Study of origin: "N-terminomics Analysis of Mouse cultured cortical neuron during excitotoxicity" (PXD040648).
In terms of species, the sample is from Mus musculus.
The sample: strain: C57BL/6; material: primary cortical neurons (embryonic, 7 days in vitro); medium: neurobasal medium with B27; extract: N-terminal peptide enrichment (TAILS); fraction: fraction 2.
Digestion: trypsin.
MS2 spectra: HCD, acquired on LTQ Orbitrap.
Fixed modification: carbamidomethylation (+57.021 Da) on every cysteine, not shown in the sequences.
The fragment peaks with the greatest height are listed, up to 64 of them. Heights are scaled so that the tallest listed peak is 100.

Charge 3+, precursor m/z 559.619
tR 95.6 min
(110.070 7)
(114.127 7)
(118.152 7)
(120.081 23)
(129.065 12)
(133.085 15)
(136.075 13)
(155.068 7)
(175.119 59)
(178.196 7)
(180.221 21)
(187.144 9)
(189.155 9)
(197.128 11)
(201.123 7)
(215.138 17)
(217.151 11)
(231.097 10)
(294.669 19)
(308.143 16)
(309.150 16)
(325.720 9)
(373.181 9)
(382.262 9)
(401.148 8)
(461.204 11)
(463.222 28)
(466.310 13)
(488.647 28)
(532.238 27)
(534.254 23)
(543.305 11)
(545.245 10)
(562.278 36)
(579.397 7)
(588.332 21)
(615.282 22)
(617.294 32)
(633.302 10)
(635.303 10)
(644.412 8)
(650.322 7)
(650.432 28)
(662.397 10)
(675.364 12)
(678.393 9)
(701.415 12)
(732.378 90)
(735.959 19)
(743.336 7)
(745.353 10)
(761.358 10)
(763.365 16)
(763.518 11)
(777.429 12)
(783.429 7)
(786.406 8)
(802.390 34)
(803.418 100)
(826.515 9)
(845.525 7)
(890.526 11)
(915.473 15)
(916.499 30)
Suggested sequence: (+28.03)-SVMDATQIAGLNCLR
Probability correct: 90%
Not ruled out: nothing close
Modified residues: dimethylation on the N-terminus | Calculated mass: 1675.8386 Da | Intensity explained: 43% | Cleavages seen: 10 of 14 | From protein: Heat shock 70 kDa protein 4 (Hspa4, Q61316) | Position in protein: 155-169 | Taxon: Mus musculus | Precursor neutral mass: 1675.835 Da
Marked peaks: y7 803.418, y6 732.378, y1 175.119, y4 562.278, y8 916.499, b5 532.238, b6-H2O 615.282, b2 215.138, y5 675.364, AG internal 129.065, b4 461.204, b2-H2O 197.128, b7 761.358, b6 633.302, y4-NH3 545.245, a2 187.144, y7-NH3 786.406, b7-H2O 743.336